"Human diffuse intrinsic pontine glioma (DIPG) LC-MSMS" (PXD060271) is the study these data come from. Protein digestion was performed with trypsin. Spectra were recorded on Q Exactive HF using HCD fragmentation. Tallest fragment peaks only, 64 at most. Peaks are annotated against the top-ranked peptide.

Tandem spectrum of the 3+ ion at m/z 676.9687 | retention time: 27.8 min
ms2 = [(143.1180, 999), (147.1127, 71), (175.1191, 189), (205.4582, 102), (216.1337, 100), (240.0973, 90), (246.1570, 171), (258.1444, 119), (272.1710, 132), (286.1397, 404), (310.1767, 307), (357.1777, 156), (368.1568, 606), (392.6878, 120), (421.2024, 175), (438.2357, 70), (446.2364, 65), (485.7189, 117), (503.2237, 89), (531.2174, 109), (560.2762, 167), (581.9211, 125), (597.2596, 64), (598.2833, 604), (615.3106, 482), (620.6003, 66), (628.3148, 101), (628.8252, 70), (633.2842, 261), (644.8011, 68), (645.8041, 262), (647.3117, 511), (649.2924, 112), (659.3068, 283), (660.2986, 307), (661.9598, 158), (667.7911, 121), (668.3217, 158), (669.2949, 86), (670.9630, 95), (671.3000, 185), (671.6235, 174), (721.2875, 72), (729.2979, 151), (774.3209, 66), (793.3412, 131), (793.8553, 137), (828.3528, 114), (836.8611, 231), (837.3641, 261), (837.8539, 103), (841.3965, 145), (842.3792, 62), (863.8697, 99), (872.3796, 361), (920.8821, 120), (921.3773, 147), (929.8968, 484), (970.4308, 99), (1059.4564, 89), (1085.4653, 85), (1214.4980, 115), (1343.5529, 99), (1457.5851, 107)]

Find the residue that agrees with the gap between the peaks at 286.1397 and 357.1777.
The residue mass of alanine (A) is 71.0371, which matches the gap of 71.0380.

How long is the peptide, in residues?
Residue count: 18.

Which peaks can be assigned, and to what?
175.1191 -> y1 | 272.1710 -> y2 | 446.2364 -> y4 | 560.2762 -> y5 | 647.3117 -> y6 | 392.6878 -> y7 2+ | 841.3965 -> y8 | 421.2024 -> y8 2+ | 970.4308 -> y9 | 485.7189 -> y9 2+ | 1085.4653 -> y10 | 1214.4980 -> y11 | 1343.5529 -> y12 | 1457.5851 -> y13 | 729.2979 -> y13 2+ | 793.3412 -> y14 2+ | 836.8611 -> y15 2+ | 872.3796 -> y16 2+ | 581.9211 -> y16 3+ | 929.8968 -> y17 2+ | 286.1397 -> b2 | 357.1777 -> b3 | 1059.4564 -> b9 | 828.3528 -> y15-NH3 2+ | 863.8697 -> y16-NH3 2+ | 920.8821 -> y17-H2O 2+ | 921.3773 -> y17-NH3 2+ | 143.1180 -> a1 | 258.1444 -> a2 | 670.9630 -> p-H2O 3+ | 671.3000 -> p-NH3 3+ | 216.1337 -> internal SK | 837.3641 -> y15 2+ 13C

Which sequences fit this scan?
1. [Carbamidomethyl]-IDASKNEEDEGHSNSSPR (prob. 0.85)